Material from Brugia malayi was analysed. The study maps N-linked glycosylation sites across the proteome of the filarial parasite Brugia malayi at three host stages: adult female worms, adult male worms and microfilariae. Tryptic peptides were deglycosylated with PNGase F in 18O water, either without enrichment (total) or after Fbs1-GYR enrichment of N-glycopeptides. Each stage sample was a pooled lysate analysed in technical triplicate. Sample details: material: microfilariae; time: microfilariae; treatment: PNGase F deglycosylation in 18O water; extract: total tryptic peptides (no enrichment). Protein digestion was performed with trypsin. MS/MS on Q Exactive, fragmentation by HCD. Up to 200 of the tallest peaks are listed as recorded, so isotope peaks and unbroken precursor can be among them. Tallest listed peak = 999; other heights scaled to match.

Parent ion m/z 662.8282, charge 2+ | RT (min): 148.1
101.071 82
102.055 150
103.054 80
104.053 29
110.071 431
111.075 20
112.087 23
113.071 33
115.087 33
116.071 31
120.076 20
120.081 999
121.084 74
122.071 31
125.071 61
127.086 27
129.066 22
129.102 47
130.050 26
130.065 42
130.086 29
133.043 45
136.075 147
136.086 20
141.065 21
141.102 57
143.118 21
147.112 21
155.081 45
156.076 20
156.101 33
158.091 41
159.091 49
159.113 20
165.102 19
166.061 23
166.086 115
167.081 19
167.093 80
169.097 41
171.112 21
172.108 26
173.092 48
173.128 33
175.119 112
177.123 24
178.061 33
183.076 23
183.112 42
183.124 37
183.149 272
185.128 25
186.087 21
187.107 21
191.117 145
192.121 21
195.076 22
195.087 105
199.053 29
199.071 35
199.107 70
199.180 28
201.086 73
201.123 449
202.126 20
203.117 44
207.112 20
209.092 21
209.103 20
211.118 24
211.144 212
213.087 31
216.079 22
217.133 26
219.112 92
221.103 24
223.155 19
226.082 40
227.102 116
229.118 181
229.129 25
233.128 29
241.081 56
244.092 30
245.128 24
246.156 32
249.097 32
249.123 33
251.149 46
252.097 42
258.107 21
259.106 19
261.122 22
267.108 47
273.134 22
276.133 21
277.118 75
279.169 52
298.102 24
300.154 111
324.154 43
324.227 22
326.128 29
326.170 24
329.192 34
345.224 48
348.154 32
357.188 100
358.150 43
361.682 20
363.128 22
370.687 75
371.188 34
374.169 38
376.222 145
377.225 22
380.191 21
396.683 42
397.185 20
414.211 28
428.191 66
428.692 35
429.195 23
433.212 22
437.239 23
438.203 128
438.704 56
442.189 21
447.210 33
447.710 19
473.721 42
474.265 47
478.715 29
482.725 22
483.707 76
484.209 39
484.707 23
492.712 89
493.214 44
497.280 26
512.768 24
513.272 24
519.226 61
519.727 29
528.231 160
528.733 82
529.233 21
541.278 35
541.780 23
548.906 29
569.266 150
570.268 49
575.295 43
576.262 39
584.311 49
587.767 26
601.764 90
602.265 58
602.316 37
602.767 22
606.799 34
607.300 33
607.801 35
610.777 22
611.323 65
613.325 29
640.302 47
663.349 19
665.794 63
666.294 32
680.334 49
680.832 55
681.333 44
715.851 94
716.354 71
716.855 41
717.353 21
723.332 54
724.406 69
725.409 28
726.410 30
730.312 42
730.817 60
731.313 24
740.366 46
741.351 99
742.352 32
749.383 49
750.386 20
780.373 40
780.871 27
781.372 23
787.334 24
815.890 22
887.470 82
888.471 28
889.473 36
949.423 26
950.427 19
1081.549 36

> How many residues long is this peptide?
Peptide length = 11 residues.

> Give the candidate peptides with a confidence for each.
DIAFEFPEPLF (99%)

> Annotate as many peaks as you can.
E immonium = 102.055 | F immonium = 120.081 | F immonium M+1 = 121.084 | y1 = 166.086 | a2 = 201.123 | a2 M+1 = 202.126 | b2 = 229.118 | y2 = 279.169 | b3 = 300.154 | internal-PEP = 324.154 | internal-AFE = 348.154 | internal-EFP = 374.169 | y3 = 376.222 | y3 M+1 = 377.225 | internal-PEPL = 437.239 | b5 = 576.262 | y5-H2O = 584.311 | y5 = 602.316 | b6 = 723.332 | y6 = 749.383 | y6 M+1 = 750.386 | b8 = 949.423 | b8 M+1 = 950.427

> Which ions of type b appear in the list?
b2, b3, b5, b6 and b8.

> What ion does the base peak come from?
That's F immonium at m/z 120.081, in other words the immonium ion of phenylalanine.